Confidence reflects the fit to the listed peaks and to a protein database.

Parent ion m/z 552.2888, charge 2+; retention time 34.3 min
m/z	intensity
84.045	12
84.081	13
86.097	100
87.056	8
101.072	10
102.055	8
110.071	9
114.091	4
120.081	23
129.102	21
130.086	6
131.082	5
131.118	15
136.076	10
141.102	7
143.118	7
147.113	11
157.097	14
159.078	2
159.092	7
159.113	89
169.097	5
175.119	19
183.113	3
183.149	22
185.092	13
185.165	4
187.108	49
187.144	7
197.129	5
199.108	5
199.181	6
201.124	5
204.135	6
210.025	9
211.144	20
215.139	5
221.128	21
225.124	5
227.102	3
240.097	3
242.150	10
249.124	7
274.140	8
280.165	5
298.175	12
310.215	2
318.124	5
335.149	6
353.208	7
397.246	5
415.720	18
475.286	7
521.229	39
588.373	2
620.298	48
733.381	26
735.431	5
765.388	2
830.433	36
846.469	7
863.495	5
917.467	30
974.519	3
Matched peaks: 86.097 immonium L/I, 159.113 a2, 187.108 b2, 620.298 y4, 521.229 y3, 830.433 y6, 917.467 y7, 733.381 y5, 183.149 int(PL-CO), 211.144 int(PL), 175.119 y1, 415.720 y6++, 157.097 int(SP-CO), 185.092 int(SP), 298.175 int(SPL), 274.140 b3, 159.092 immonium W, 335.149 y2, 318.124 y2-NH3, 280.165 int(SPL-H2O), 397.246 int(VSPL), 169.097 b2-H2O, 310.215 int(PLV)
Best match: SVSPLVWC[+57.0215]R
Certainty: very strong, 99%
Lower-ranked matches: none
Share of listed intensity explained: 65%
Bonds covered: 7 of 8
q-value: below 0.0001
From protein: SLAIN motif-containing protein 2 (SLAIN2, Q9P270)
Taxon: Homo sapiens
Order not fixed by the main ion series: S1-V2

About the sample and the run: Taxonomy: Homo sapiens. The digesting enzyme was trypsin. The mass spectrometer used was Q Exactive HF, with HCD as the fragmentation method.